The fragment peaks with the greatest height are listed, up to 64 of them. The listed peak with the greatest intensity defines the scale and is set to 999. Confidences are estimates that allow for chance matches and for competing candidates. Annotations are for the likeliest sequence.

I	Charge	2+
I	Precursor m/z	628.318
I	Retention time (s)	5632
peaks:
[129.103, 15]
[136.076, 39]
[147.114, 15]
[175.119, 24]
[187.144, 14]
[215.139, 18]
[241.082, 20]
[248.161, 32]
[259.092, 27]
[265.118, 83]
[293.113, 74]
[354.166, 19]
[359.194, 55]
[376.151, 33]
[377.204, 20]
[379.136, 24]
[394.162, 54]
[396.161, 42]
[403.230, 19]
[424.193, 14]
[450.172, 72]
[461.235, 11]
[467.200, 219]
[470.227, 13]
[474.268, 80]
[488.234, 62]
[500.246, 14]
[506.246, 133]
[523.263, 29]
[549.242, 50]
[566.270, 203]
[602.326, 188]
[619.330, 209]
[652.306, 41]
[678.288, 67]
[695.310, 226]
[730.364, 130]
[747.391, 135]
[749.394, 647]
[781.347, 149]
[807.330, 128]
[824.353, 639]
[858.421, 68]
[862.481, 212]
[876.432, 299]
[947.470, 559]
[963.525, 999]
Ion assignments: {"y1+": 175.119, "y3+": 403.230, "y4+": 474.268, "y5+": 602.326, "y6+": 749.394, "y7+": 862.481, "y8+": 963.525, "b2+": 293.113, "b3+": 394.162, "b3-H2O+": 376.151, "a2+": 265.118, "imm. Y": 136.076}
Plausible peptides:
1. YETLFQALDR: almost certain
Formula: C57H86N14O18
Matched intensity: 39%
Cleavages seen: 7 of 9
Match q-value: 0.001
Protein's organism: Homo sapiens
Order not fixed by the main ion series: Y1-E2, L8-D9

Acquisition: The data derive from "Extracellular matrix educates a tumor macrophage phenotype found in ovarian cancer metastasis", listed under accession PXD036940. The sample was sourced from Homo sapiens. The study asks whether the tumor extracellular matrix directly educates tumor-associated macrophage phenotypes in ovarian cancer omental metastasis. Patient metastatic tissues were decellularized, and their ECM composition was profiled by ECM-focused proteomics; these profiles were grouped into ECM composition groups and related to disease score and immune cell counts. Monocytes were then cultured on the decellularized tissues. Sample details: clinical group: ovarian cancer metastasis; extract: ECM enrichment, urea solubilization, trypsin digest. enzyme=trypsin. Spectra were acquired on Q Exactive.